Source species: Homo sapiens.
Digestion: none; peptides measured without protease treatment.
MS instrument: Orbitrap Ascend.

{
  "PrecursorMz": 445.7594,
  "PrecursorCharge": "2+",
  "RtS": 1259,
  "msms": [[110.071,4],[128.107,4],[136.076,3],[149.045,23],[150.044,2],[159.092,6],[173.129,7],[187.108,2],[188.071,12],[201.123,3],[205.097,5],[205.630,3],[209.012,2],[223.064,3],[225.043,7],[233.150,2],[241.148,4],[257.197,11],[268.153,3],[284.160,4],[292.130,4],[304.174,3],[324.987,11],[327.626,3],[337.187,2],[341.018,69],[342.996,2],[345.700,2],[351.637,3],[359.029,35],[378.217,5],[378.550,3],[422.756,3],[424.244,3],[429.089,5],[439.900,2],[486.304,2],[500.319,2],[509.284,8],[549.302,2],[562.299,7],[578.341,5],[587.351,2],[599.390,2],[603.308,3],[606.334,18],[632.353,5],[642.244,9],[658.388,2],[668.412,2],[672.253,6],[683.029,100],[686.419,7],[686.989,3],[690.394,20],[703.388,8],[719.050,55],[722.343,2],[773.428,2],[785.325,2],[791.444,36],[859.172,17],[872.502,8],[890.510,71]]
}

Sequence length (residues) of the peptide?
Length: 8 residues.

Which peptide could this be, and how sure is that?
VTKKAASW - 0.99

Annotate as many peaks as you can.
159.092 imm(W)
173.129 a2
201.123 b2
205.097 y1
292.130 y2
337.187 y6-NH3++
345.700 y6++
562.299 y5
599.390 b6
668.412 b7-H2O
686.419 b7
690.394 y6
773.428 y7-H2O
791.444 y7
890.510 p